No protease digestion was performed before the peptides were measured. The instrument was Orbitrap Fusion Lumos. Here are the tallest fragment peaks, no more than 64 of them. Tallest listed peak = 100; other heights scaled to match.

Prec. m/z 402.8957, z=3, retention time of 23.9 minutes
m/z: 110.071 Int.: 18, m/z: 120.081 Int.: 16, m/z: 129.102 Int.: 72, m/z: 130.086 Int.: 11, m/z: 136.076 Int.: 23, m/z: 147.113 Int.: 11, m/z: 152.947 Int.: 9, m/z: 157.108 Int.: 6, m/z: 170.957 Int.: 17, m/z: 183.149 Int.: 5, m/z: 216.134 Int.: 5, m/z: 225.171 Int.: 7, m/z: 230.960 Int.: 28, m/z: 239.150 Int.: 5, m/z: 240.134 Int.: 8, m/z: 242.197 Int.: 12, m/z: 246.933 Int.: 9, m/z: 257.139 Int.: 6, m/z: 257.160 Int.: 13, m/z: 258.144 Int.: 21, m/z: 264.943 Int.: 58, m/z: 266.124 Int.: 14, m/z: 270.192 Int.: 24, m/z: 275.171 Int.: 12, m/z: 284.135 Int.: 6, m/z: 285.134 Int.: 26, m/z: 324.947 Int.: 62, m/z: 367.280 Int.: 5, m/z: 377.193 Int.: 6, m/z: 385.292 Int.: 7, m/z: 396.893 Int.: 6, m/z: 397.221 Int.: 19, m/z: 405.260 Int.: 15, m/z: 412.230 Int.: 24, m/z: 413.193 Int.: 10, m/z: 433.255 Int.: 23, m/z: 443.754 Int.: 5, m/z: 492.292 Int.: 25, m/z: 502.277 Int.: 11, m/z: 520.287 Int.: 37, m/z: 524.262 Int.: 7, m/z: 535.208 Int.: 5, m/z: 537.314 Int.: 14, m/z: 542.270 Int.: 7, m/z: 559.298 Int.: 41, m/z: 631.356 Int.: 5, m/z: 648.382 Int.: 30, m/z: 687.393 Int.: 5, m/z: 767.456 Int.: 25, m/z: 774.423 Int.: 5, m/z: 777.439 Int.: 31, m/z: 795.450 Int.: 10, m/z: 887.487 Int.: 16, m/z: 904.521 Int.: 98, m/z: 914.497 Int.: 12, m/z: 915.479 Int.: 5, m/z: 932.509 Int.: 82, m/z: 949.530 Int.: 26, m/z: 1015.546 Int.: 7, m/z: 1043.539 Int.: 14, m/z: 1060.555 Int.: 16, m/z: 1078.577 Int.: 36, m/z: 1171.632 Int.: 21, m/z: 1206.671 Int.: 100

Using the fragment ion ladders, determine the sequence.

The precursor ion at m/z 402.8957 carries charge 3+, so its neutral mass is 1205.665 Da.

y series | from C-terminus | start H2O + H+ (19.018):
y1 147.113: +128.095 = K
y2 275.171: +128.058 = Q
y3 412.230: +137.059 = H
y4 559.298: +147.068 = F
y5 687.393: +128.095 = K
y6 774.423: +87.030 = S
Last y ion to MH+: 432.25 = an unassigned stretch

Start at 1.007 (a proton) and follow the b series from the N-terminus:
b2 270.192: +269.185 = a mass that would fit L/I + R
b3 433.255: +163.063 = Y
b4 520.287: +87.032 = S
b5 648.382: +128.095 = K
b6 795.450: +147.068 = F
b7 932.509: +137.059 = H
Beyond the last b ion, up to the whole peptide (MH+, less water): 256.15 = a mass that would fit K + Q

Putting the steps together: [269.185]YSKFHQK. This is not a full sequence.

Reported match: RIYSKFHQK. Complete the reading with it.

Gap 269.185 -> RI (269.185)
The whole peptide comes to 1205.667 Da, against 1205.665 measured.

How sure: 99%
Marked peaks:
| m/z | ion |
|---|---|
| 110.071 | Imm-H |
| 120.081 | Imm-F |
| 129.102 | y1-H2O |
| 130.086 | y1-NH3 |
| 136.076 | Imm-Y |
| 147.113 | y1 |
| 216.134 | int SK |
| 242.197 | a2 |
| 257.139 | int FH-CO |
| 257.160 | y2-H2O |
| 258.144 | y2-NH3 |
| 266.124 | int HQ |
| 270.192 | b2 |
| 275.171 | y2 |
| 285.134 | int FH |
| 396.893 | prec-H2O+++ |
| 397.221 | prec-NH3+++ |
| 405.260 | a3 |
| 412.230 | y3 |
| 413.193 | int FHQ |
| 433.255 | b3 |
| 492.292 | a4 |
| 502.277 | b4-H2O |
| 520.287 | b4 |
| 542.270 | y4-NH3 |
| 559.298 | y4 |
| 631.356 | b5-NH3 |
| 648.382 | b5 |
| 687.393 | y5 |
| 767.456 | a6 |
| 774.423 | y6 |
| 777.439 | b6-H2O |
| 795.450 | b6 |
| 914.497 | b7-H2O |
| 915.479 | b7-NH3 |
| 932.509 | b7 |
| 1043.539 | b8-NH3 |
| 1206.671 | prec |